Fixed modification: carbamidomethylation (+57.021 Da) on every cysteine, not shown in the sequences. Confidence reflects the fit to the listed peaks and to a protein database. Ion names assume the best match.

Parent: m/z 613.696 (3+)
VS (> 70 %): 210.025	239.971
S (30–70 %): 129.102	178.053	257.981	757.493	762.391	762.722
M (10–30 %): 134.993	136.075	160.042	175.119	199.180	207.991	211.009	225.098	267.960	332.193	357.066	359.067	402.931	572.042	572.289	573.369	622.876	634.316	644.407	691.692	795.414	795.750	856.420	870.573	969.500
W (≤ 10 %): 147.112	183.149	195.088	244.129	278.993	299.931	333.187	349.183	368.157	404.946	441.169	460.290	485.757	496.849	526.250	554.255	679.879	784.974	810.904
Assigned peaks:
mz,ion
147.112,y1 +K
332.193,y3 +GQ
460.290,y4 +K
573.369,y5 +I
644.407,y6 +A
757.493,y7 +L
870.573,y8 +L
856.420,b9
969.500,b10 +I
129.102,y1-H2O
244.129,a3
Suggested sequence: N[+0.9840]GVGKVGDQILLAIKGQK
Confidence in the match: more likely than not
Alternatives: NGVGKVGDQ[+0.9840]ILLAIKGQK (less likely)
Source protein: Large ribosomal subunit protein uL14m (MRPL14, Q6P1L8); Location: 64-81; Organism: Homo sapiens

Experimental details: The study's record names Homo sapiens and Mus musculus. For digestion, trypsin was used. The peptides were measured on Q Exactive.